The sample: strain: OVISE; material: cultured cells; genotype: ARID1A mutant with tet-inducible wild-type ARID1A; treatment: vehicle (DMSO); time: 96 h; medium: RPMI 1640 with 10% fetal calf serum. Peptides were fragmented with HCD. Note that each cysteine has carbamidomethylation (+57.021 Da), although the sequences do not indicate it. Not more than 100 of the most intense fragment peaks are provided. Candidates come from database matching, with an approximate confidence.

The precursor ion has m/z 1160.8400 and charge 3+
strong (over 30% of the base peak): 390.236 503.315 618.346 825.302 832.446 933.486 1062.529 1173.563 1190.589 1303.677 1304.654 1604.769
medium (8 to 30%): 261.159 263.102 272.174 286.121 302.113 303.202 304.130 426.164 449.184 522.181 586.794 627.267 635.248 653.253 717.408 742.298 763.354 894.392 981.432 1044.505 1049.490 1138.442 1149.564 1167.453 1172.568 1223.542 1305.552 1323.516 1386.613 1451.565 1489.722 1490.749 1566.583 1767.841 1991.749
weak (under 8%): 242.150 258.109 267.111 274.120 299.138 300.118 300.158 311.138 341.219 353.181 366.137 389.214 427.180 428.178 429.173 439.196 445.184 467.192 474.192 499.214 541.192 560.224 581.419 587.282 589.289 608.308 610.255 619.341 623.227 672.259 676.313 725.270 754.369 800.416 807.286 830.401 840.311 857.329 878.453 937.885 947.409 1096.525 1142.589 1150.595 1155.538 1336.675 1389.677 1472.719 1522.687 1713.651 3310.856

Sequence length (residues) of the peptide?
Its length is 31 residues.

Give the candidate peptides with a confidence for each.
- MATYGEGDPTDNAQDFYDWLQETDVDLSGVK [99%]

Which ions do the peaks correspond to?
242.150: internal LQ, 258.109: internal QE, 263.102: internal DF, 286.121: b3-H2O, 302.113: internal DW, 303.202: y3, 304.130: b3, 311.138: internal FY, 390.236: y4, 426.164: internal DFY, 428.178: internal PTDN, 429.173: internal DNAQ, 439.196: a4, 449.184: b4-H2O, 467.192: b4, 499.214: internal PTDNA, 503.315: y5, 541.192: internal DFYD, 586.794: y11-H2O(2+), 587.282: y11-NH3(2+), 618.346: y6, 627.267: internal PTDNAQ, 635.248: b6-H2O, 653.253: b6, 717.408: y7, 807.286: b8-H2O, 825.302: b8, 832.446: y8, 933.486: y9, 1044.505: y10-H2O, 1062.529: y10, 1138.442: b11, 1172.568: y11-H2O, 1173.563: y11-NH3, 1190.589: y11, 1303.677: y12, 1323.516: b13, 1451.565: b14, 1472.719: y13-NH3, 1566.583: b15, 1604.769: y14, 1713.651: b16, 1767.841: y15, 1991.749: b18

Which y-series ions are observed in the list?
y3, y4, y5, y6, y7, y8, y9, y10, y11, y12, y14 and y15.

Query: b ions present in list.
b3, b4, b6, b8, b11, b13, b14, b15, b16 and b18.

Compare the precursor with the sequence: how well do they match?
Computed m/z 1160.8402, giving -0.2 ppm error.

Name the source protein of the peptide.
NADPH--cytochrome P450 reductase (POR, P16435), residues 137 to 167.